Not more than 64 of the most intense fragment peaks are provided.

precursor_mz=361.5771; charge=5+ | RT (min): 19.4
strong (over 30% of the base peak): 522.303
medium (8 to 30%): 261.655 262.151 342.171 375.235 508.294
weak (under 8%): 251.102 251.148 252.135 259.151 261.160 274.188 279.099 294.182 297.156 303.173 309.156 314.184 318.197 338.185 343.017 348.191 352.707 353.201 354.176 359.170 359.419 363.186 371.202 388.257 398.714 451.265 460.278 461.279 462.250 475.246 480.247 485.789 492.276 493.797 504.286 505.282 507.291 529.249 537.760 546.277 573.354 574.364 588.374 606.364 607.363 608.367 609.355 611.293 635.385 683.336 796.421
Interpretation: KGQGPDFDYLHAHYR
Confidence in the match: 0.99
Mass error: +0.1 ppm | Bond coverage: 10 of 14 | Measured neutral mass: 1802.849 Da | Order not fixed by the main ion series: K1-Q3, P5-D6, Y14-R15
Annotated peaks: 297.16 = b3-NH3, 314.18 = b3, 338.19 = y2, 342.17 = y5^2+, 354.18 = b4-NH3, 371.20 = b4, 398.71 = y6^2+, 475.25 = y3, 480.25 = y7^2+, 529.25 = y4-NH3, 537.76 = y8^2+, 546.28 = y4, 611.29 = y9^2+, 683.34 = y5, 796.42 = y6

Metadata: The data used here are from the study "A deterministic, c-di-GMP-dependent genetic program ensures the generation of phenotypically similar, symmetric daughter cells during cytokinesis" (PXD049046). The material is from Myxococcus xanthus. Conditions of this sample: material: cells; treatment: biotin 100 µM and cephalexin 35 µg/ml; time: 4 h; medium: 1% CTT liquid medium; extract: streptavidin enrichment of biotinylated proteins, on-bead tryptic digest. For digestion, trypsin was used. The peptide ions were fragmented by HCD; the mass spectrometer was Orbitrap Exploris 480.